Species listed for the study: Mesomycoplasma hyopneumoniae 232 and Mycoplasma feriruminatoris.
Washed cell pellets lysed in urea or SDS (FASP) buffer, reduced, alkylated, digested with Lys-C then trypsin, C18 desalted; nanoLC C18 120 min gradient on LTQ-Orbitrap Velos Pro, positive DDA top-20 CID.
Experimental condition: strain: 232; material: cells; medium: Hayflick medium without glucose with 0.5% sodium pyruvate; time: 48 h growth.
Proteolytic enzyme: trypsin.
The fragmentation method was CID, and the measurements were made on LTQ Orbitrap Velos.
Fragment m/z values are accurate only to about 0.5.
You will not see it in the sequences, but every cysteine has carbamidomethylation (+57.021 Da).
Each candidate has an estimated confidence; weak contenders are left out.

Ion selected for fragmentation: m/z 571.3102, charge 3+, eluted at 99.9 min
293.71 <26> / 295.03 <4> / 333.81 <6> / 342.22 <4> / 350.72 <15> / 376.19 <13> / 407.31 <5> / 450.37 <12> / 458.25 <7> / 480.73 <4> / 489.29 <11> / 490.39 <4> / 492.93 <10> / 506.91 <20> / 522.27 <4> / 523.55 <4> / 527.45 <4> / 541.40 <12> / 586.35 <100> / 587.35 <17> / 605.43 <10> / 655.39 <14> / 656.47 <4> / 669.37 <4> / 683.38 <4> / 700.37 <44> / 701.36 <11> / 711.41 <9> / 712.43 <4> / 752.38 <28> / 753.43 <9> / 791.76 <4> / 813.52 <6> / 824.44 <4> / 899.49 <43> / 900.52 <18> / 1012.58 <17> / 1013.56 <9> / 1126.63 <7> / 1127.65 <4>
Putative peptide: KSEIFFFLNPLNSR
Confidence: near certain, 99%
Close rivals: -
Modifications: none; Formula: C81H122N20O21; Monoisotopic mass: 1710.9093 Da; Cleavages seen: 8 of 13; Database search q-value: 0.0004; Taxon: Mesomycoplasma hyopneumoniae; Precursor neutral mass: 1710.909 Da; Residues the ladder does not order: K1-I4, N12-R14
Ions assigned:
y5++	293.71
y6++	350.72
y3	376.19
y7++	407.31
b7++	450.37
b4	458.25
y8++	480.73
y4	489.29
y4 iso1	490.39
b8++	506.91
y5	586.35
b5	605.43
y6-NH3	683.38
y6	700.37
y6 iso1	701.36
b6	752.38
b6 iso1	753.43
y7	813.52
b7	899.49
b7 iso1	900.52
b8	1012.58
b8 iso1	1013.56
b9	1126.63
b9 iso1	1127.65